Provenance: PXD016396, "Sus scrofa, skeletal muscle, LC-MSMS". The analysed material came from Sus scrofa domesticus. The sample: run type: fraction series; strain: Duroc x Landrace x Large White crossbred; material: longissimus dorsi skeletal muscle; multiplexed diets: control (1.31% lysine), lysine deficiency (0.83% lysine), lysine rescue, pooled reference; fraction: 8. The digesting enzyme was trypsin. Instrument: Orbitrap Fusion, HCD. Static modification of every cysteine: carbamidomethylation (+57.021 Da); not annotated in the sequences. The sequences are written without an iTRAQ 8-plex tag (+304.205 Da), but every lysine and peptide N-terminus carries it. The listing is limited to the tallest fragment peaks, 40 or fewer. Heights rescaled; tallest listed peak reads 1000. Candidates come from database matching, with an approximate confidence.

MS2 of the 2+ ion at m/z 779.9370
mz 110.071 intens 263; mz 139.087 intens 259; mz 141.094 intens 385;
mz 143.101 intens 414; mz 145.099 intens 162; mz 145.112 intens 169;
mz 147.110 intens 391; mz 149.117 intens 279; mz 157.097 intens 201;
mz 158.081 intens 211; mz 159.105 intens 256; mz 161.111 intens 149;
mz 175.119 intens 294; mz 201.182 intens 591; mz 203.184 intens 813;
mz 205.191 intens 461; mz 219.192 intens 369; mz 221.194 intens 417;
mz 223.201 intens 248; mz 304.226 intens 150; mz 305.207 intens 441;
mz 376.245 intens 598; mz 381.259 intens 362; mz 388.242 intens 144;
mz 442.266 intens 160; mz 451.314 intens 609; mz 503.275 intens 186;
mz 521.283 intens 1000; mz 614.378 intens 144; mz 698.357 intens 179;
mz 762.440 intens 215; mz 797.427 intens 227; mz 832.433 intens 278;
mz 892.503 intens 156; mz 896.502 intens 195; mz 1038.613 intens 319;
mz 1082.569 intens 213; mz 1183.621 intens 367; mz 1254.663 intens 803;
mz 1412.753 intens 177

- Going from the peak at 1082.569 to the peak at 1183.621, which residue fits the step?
  Gap 101.052: threonine (T), residue mass 101.048.

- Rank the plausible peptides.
  #1 ATWVVLGHSER 99%

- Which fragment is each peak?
  110.071 = imm(H), 175.119 = y1, 376.245 = b1, 698.357 = y6, 762.440 = b4, 797.427 = y7, 896.502 = y8, 1082.569 = y9, 1183.621 = y10

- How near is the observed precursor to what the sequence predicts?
  Calculated m/z 779.9358 implies an error of +1.5 ppm.

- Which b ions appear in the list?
  b1 and b4.

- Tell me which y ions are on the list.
  y1, y6, y7, y8, y9 and y10.